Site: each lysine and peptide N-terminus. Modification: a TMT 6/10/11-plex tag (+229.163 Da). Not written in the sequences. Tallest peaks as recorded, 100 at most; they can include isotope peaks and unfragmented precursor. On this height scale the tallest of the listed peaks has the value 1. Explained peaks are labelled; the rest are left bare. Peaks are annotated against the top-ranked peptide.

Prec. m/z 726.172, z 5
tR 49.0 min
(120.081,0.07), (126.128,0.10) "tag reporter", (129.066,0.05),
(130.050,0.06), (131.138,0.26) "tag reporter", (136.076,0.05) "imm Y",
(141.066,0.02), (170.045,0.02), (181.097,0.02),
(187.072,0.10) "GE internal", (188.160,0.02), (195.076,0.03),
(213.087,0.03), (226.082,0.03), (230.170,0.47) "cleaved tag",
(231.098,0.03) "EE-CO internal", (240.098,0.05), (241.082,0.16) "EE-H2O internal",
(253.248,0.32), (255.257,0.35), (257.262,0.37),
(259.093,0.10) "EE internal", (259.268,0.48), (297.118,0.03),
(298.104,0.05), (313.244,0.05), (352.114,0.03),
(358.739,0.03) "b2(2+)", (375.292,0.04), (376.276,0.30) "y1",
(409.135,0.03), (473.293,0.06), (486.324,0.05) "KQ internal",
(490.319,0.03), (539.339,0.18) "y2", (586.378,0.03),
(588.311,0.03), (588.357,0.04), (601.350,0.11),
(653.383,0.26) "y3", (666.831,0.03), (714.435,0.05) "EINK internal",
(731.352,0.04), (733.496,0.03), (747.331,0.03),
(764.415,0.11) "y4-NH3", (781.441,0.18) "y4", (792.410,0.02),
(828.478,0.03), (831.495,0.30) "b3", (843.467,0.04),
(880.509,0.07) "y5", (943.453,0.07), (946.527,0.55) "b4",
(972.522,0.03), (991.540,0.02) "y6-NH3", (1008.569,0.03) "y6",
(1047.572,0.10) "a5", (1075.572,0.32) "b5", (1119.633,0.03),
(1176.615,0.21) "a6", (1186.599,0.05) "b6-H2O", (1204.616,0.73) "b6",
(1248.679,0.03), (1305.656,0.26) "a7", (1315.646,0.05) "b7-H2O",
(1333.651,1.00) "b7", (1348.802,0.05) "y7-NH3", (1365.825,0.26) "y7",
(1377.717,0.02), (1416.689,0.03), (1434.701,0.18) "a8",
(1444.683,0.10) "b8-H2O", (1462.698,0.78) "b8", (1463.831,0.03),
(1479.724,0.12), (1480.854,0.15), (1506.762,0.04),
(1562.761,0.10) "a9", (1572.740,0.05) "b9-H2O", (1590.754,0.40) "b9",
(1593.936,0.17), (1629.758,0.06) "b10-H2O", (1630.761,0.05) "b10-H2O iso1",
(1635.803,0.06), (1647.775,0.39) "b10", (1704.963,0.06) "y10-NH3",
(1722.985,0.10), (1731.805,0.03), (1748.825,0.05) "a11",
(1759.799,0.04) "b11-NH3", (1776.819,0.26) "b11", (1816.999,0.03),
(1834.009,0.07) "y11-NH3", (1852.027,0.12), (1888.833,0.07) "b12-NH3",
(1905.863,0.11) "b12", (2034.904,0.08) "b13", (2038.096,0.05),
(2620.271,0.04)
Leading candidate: KEDDEEEEQGEEEINKQVQNYK
Estimated confidence: strong
Mods: only the fixed ones; Molecular formula: C143[13C]16H252N34[15N]4O57; Calculated monoisotopic mass: 3625.8407 Da; Share of listed intensity explained: 71%; Bond coverage: 19 of 21; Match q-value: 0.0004; Order not fixed by the main ion series: K1-E2, I14-N15

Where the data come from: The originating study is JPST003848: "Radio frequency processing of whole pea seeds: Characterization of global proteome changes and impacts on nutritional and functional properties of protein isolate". The material is from Lathyrus oleraceus subsp. oleraceus. Recorded for this sample: material: seed protein isolate. Digested with trypsin. Spectra were acquired on Q Exactive.